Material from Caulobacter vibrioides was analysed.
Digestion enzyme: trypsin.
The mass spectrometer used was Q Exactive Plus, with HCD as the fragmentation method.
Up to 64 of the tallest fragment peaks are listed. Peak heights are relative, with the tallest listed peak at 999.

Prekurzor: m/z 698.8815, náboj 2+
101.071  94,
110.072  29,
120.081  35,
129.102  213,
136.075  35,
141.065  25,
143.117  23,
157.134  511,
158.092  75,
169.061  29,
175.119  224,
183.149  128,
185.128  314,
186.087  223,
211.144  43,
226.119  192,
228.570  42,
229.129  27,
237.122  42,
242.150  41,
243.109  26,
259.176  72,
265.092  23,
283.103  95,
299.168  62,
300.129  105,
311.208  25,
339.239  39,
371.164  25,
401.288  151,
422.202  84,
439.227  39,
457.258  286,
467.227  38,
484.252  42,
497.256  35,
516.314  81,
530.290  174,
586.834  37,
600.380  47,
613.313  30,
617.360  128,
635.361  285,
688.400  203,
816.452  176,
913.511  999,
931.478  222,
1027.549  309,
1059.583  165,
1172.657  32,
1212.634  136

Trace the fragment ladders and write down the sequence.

The neutral mass is 1395.748 Da for the 2+ precursor at m/z 698.8815.

Here is the y series, read from the C-terminus and starting from water plus a proton (19.018):
y1 175.119: +156.101 = R
y3 401.288: +226.169 = perhaps L/I + L/I
y4 516.314: +115.026 = D
y5 617.360: +101.046 = T
y6 688.400: +71.040 = A
y7 816.452: +128.052 = Q
y8 913.511: +97.059 = P
y9 1027.549: +114.038 = N
y11 1212.634: +185.085 = a gap consistent with A + N, or G + Q
From the last y ion to the whole peptide (MH+): 184.12 = a gap consistent with A + L/I

Take a proton (1.007) as the start and read the b series from the N-terminus:
b2 185.128: +184.121 = a gap consistent with A + L/I
b3 242.150: +57.022 = G
b5 484.252: +242.102 = a gap consistent with N + Q

Between the cleavages of b 242.150 and y 1027.549, by the precursor mass: 128.06 = Q

Sequence with mass gaps: {184.121}GQNPQATD{226.169}R.

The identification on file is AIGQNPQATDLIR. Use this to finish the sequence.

- AI: calculated 184.121, observed 184.121
- LI: calculated 226.168, observed 226.169
Whole peptide: calculated 1395.747 Da, measured 1395.748.

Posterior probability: 0.99
Fragment ions: 101.071 is immonium Q, 157.134 is a2+, 158.092 is y1-NH3+, 175.119 is y1+, 185.128 is b2+, 186.087 is int. GQ, 226.119 is int. PQ, 242.150 is b3+, 243.109 is int. QN, 300.129 is int. GQN, 401.288 is y3+, 457.258 is y8++, 467.227 is b5-NH3+, 484.252 is b5+, 516.314 is y4+, 617.360 is y5+, 688.400 is y6+, 816.452 is y7+, 913.511 is y8+, 1027.549 is y9+, 1212.634 is y11+